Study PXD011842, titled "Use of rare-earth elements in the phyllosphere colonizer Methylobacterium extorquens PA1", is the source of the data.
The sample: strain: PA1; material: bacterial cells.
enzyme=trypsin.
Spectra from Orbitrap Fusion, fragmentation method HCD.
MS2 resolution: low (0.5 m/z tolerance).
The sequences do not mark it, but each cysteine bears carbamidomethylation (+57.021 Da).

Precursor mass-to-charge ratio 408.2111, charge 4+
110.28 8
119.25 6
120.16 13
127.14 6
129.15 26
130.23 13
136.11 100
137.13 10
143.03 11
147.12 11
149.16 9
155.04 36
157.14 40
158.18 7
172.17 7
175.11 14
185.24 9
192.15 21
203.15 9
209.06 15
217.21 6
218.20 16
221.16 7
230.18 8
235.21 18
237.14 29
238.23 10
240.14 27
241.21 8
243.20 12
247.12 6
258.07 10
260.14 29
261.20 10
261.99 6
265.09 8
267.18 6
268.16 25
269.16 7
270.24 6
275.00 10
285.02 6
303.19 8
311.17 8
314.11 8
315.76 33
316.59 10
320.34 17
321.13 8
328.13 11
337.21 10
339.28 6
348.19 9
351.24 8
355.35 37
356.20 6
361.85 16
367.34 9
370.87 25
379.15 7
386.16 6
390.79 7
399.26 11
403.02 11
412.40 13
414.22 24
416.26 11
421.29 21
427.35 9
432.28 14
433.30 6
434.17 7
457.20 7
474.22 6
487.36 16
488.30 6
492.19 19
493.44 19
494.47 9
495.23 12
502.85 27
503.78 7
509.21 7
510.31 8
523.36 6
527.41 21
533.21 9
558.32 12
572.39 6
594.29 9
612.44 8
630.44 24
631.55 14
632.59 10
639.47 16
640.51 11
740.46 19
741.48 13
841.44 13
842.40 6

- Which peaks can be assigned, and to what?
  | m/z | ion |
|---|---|
| 147.12 | y1 |
| 218.20 | y2 |
| 355.35 | y3 |
| 639.47 | y5 |
| 740.46 | y6 |
| 841.44 | y7 |
| 421.29 | y7^2+ |
| 502.85 | y8^2+ |
| 260.14 | b2 |
| 414.22 | b4 |
| 527.41 | b5 |
| 129.15 | y1-H2O |
| 337.21 | y3-H2O |
| 339.28 | b3-H2O |
| 510.31 | b5-NH3 |
| 120.16 | immonium F |
| 136.11 | immonium Y |
| 356.20 | y3 M+1 |
| 842.40 | y7 M+1 |

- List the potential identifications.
  MQPGIVYTTFHHAK
Reliability: secure, 99%

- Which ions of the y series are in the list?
  y1, y2, y3, y5, y6, y7 and y8.

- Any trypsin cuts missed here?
  Missed sites: 0.